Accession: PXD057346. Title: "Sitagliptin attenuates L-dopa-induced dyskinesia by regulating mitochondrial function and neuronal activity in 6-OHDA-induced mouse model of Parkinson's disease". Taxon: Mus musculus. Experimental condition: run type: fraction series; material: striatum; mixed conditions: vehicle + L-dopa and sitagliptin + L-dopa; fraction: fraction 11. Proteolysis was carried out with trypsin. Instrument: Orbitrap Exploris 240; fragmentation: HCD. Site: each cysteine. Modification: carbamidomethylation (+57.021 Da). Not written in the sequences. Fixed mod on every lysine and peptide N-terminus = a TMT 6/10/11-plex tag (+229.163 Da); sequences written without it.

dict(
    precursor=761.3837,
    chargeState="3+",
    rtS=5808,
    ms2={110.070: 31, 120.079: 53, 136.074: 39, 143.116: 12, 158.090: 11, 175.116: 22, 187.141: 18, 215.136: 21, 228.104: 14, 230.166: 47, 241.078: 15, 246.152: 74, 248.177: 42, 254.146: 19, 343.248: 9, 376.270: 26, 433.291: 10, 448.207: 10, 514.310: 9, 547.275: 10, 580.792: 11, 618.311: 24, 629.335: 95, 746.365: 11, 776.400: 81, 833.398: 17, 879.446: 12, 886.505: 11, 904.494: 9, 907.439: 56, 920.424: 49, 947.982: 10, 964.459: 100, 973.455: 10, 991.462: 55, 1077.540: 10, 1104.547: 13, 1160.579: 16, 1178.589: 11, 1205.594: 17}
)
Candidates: {"LGNDFMGITLASSQAVSN(deam)AR": "99%"}
Modifications: deamidation on N18; Chemical formula: C94[13C]4H161N26[15N]O33S; Precursor mass error: -12.4 ppm; Intensity explained: 78%; Cleavages seen: 17 of 19; Protein match: Glyoxalase domain-containing protein 4 (Glod4, Q9CPV4); Location: 82-101; Precursor neutral mass: 2281.129 Da
Assigned peaks:
- b7, 964.459
- b4, 629.335
- b5, 776.400
- y2, 246.152
- b6, 907.439
- y10, 991.462
- imm(F), 120.079
- y9, 920.424
- tag ion, 230.166
- y6, 618.311
- y1, 175.116
- internal-IT, 215.136
- internal-IT-CO, 187.141
- y8, 833.398
- y12, 1205.594
- b9-H2O, 1160.579
- y11, 1104.547
- a6, 879.446
- b9, 1178.589
- y7, 746.365
- y1-NH3, 158.090
- y10-H2O, 973.455
- y5, 547.275
- b8, 1077.540
- y4, 448.207
- b1, 343.248
- b3, 514.310